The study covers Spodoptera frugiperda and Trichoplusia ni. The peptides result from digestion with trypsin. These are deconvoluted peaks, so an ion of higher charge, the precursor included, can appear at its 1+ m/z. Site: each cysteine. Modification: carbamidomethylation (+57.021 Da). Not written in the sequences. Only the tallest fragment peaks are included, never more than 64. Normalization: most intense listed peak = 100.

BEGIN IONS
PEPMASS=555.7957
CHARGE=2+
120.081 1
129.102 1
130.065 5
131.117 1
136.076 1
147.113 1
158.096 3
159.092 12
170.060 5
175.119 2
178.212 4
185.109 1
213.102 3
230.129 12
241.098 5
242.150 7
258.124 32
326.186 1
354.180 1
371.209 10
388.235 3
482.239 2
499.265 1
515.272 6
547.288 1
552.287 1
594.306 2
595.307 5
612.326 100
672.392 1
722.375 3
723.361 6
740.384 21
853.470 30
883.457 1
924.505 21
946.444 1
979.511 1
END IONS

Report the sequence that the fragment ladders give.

Precursor m/z 555.7957, charge 2+, neutral mass 1109.577 Da.

Here is the y series, read from the C-terminus and starting from water plus a proton (19.018):
y1 175.119: +156.101 = R
y? 515.272: +340.153 = an unassigned stretch
y? 612.326: +97.054 = P
y? 740.384: +128.058 = Q
y? 853.470: +113.086 = L/I
y? 924.505: +71.035 = A
From the final y ion to the whole peptide (MH+): 186.08 = W

b ions, from the N-terminus, starting at a proton (1.007):
b2 258.124: +257.117 = possibly A + W, or E + Q
b3 371.209: +113.085 = L/I
b4 499.265: +128.056 = Q

Partial sequence: WALQP[340.153 Da]R. Leu and Ile weigh the same, so both are written L.

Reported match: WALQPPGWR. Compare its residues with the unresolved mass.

- PGW: calculated 340.154, observed 340.153
The peptide's calculated mass is 1109.577 Da.

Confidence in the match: secure
What each peak is: 159.09 = immonium W; 175.12 = y(1)+; 230.13 = a(2)+; 242.15 = internal-LQ; 258.12 = b(2)+; 371.21 = b(3)+; 482.24 = b(4)-NH3+; 499.27 = b(4)+; 515.27 = y(4)+; 547.29 = precursor-NH3++; 612.33 = y(5)+; 723.36 = y(6)-NH3+; 740.38 = y(6)+; 853.47 = y(7)+; 924.51 = y(8)+